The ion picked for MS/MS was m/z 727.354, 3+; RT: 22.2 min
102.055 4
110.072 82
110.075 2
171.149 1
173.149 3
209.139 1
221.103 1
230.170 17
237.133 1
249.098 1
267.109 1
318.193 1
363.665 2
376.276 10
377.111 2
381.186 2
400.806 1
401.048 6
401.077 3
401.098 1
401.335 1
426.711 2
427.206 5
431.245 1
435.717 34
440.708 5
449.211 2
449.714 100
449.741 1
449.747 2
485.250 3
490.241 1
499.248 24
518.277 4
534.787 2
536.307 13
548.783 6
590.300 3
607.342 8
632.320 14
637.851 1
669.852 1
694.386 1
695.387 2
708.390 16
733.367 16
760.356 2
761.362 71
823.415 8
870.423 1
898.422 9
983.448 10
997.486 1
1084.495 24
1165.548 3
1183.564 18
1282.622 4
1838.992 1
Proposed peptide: (+229.16)-GSGSNEHVVTC(+57.02)DTAC(+57.02)K(+229.16) (0.99)
Calculated mass: 2179.0403 Da | Explained intensity: 85% | Backbone bonds with an ion: 13 of 15 | Source protein: Transmembrane protein 214 (Tmem214, A1L1L2) | Location: 452-467 | Residues whose order the peaks leave open: G1-G3
Assigned peaks: immonium E (102.055), immonium H (110.072), internal-HV-CO (209.139), tag ion (230.170), internal-HV (237.133), internal-EH-H2O (249.098), internal-EH (267.109), y1 (376.276), internal-TC(+57.02)D (377.111), b3 (431.245), b7-H2O++ (440.708), b7++ (449.714), b8-H2O++ (490.241), b8++ (499.248), b4 (518.277), y2 (536.307), b9++ (548.783), b10-H2O++ (590.300), y3 (607.342), b5 (632.320), y4 (708.390), a6 (733.367), b6 (761.362), y5 (823.415), a7 (870.423), b7 (898.422), y6 (983.448), b8 (997.486), y7 (1084.495), y8-H2O (1165.548), y8 (1183.564), y9 (1282.622)

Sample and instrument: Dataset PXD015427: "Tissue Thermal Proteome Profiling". The sample was prepared from Rattus norvegicus. Enzymatic digestion was performed using trypsin. Which instrument and fragmentation? Q Exactive and HCD.